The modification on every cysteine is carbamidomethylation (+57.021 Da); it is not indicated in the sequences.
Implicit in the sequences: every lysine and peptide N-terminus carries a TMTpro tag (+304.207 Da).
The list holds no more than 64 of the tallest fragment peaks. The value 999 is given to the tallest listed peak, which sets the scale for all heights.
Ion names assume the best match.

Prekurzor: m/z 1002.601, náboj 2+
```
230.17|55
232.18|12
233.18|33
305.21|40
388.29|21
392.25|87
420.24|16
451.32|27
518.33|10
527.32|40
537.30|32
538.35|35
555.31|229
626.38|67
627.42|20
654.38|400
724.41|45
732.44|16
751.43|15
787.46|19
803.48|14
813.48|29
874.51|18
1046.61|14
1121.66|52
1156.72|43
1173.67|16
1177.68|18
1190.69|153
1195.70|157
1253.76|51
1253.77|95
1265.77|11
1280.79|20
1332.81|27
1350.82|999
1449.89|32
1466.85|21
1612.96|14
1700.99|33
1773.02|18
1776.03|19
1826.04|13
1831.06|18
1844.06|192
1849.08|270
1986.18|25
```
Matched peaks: 305.21: tag ion, 392.25: b1+, 451.32: y1+, 527.32: a2+, 537.30: b2-H2O+, 538.35: y2+, 555.31: b2+, 626.38: a3+, 627.42: internal PPK, 654.38: b3+, 724.41: y4+, 751.43: b4+, 813.48: internal PPKGE, 1156.72: y5+, 1253.77: y6+, 1280.79: b6+, 1332.81: y7-H2O+, 1350.82: y7+, 1449.89: y8+, 1466.85: b8+, 1612.96: y9+
Match: SYVPPKGESK [very high]
Elemental formula: C73[13C]21H153N15[15N]6O25
Intensity explained: 64%
Cleavages seen: 8 of 9
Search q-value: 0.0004
Protein match: High mobility group protein B1 (HMGB1, A0A9F2N3T8)
Position in protein: 77-86
Measured neutral mass: 2003.187 Da

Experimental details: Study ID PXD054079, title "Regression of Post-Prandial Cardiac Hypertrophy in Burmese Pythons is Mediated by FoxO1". The analysed material came from Python bivittatus. The study asks how post-prandial cardiac hypertrophy in Burmese pythons regresses during fasting after a meal. Python ventricular tissue from several feeding timepoints (2 pythons per timepoint, 2 preparations per ventricle) was profiled by TMT-based proteomics alongside transcriptomics, and FoxO1 function was tested in cultured cardiomyocytes treated with post-fed python plasma. Sample conditions: material: heart ventricle tissue; mixed: pooled feeding timepoints (TMT multiplex). The peptides result from digestion with trypsin. Measurements were performed with Q Exactive HF-X as the instrument. Processing: isotope clusters collapsed and converted to charge 1; other peaks left as measured.